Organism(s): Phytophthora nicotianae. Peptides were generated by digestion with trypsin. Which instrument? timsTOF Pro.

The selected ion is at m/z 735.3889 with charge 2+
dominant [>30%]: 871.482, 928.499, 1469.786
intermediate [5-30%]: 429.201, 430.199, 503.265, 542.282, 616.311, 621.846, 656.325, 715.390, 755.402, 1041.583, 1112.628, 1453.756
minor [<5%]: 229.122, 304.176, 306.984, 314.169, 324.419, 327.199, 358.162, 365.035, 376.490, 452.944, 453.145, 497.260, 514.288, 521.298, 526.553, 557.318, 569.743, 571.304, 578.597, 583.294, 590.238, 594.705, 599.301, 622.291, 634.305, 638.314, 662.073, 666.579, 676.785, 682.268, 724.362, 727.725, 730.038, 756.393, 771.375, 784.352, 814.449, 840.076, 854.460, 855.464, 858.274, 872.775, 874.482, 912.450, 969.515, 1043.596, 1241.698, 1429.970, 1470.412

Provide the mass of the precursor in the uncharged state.
1468.763 Da, from (m/z − 1.00728) × 2.

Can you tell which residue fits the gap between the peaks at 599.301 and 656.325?
The difference is 57.024, which corresponds to glycine (G), residue mass 57.021.

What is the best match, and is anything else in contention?
DIEAIGGVVNAQAGR
Est. probability: 99%

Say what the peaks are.
229.122,b2
358.162,b3
429.201,b4
514.288,a5
521.298,y11^2
542.282,b5
599.301,b6
616.311,y6
638.314,b7-18
656.325,b7
715.390,y7
755.402,b8
814.449,y8
854.460,b9
871.482,y9
928.499,y10
1041.583,y11
1112.628,y12

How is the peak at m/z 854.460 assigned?
Peak m/z 854.460 -> b9: the first 9 residues (DIEAIGGVV), charge 1+.

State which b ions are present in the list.
b2, b3, b4, b5, b6, b7, b8 and b9.

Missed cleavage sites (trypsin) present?
No missed cleavages.

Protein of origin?
Peptidase M16 N-terminal domain-containing protein (L914_15125, W2MSX5), residues 113 to 127 (other genes whose proteins hold it: 2).